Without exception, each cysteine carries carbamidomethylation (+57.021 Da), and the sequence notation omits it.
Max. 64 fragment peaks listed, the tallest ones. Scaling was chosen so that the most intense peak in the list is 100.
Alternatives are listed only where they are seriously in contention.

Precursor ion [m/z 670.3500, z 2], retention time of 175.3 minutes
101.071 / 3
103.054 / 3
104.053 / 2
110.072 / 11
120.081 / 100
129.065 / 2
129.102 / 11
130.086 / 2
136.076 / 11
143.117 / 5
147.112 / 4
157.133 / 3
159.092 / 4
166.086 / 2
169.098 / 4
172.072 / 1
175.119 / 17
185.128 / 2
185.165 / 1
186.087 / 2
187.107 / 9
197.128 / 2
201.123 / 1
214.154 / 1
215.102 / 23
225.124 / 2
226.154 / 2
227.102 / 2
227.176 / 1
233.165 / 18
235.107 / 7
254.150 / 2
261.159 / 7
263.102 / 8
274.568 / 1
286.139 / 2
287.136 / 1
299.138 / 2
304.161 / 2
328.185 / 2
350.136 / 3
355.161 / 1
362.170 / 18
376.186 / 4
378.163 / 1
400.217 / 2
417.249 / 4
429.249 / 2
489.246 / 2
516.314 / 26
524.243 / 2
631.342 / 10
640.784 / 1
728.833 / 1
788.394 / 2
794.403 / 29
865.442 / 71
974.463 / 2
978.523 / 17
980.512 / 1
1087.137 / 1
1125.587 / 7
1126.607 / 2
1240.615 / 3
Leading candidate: VDFIAYDVLER
Confidence in the match: 99%
Runners-up: nothing close
Elemental formula: C62H94N14O19 | Monoisotopic mass: 1338.6820 Da | Error: +2.6 ppm | Observed mass: 1338.685 Da | Order taken from the database: none
Peak labels: {"y1": 175.12, "y2": 304.16, "y3": 417.25, "y4": 516.31, "y5": 631.34, "y6": 794.40, "y7": 865.44, "y8": 978.52, "y9": 1125.59, "y10": 1240.62, "b2": 215.10, "b3": 362.17, "y2-NH3": 287.14, "y3-NH3": 400.22, "a2": 187.11, "internal IA-CO": 157.13, "internal IA": 185.13, "internal FI-CO": 233.17, "internal AY": 235.11, "internal FI": 261.16, "internal DF": 263.10, "internal DVL": 328.19, "internal AYD": 350.14, "internal DFI": 376.19, "internal YDV": 378.16, "immonium F": 120.08, "immonium Y": 136.08}

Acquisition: Sampled organism(s): Homo sapiens. Recorded for this sample: material: colon mucosa biopsy (sigmoid); clinical group: ulcerative colitis (non-inflamed tissue); method: nanoLC C18, Q Exactive Plus, positive DDA, label-free. Fragmentation used: HCD.